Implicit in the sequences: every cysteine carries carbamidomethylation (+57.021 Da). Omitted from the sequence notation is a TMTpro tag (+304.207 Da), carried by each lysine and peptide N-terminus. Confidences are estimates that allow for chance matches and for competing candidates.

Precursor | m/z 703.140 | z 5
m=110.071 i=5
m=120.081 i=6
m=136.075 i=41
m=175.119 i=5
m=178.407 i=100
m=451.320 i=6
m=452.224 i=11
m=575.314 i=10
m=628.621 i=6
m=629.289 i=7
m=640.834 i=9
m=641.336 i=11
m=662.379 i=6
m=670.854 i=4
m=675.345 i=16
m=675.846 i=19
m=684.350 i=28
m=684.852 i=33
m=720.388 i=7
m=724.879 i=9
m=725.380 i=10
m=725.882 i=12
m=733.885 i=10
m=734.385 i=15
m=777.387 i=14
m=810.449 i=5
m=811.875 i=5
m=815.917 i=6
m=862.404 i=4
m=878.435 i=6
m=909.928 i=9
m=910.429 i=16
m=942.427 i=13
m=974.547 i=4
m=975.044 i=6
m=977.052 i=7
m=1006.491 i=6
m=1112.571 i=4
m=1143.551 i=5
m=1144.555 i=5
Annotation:
175.119	y1 +R
452.224	y3 +YN
777.387	y6 +PLD
878.435	y7 +T
1006.491	y8 +Q
1143.551	y9 +H
575.314	b7++
640.834	b8++ +M
684.350	b9++ +S
733.885	b10++ +V
675.345	b9-H2O++
724.879	b10-H2O++
110.071	immonium H
120.081	immonium F
136.075	immonium Y
641.336	b8++ isotope
675.846	b9-H2O++ isotope
684.852	b9++ isotope
725.380	b10-H2O++ isotope
725.882	b10-H2O++ 2nd isotope
734.385	b10++ isotope
1144.555	y9 isotope
Suggested sequence: LRPEDSFMSVYPM[Oxidation]QTEHHQTPLDYNR
Confidence in the match: 90%
Modifications: oxidation on M13 | Formula: C147[13C]7H232N40[15N]2O48S2 | Calculated monoisotopic mass: 3510.6621 Da | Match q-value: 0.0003 | Protein match: Cohesin subunit SA-2 (STAG2, Q8N3U4) | Position in protein: 1132-1157 | Organism: Homo sapiens | Observed mass: 3510.664 Da

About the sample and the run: The sample was sourced from Homo sapiens. The peptides result from digestion with trypsin. MS/MS on Orbitrap Fusion Lumos, fragmentation by HCD.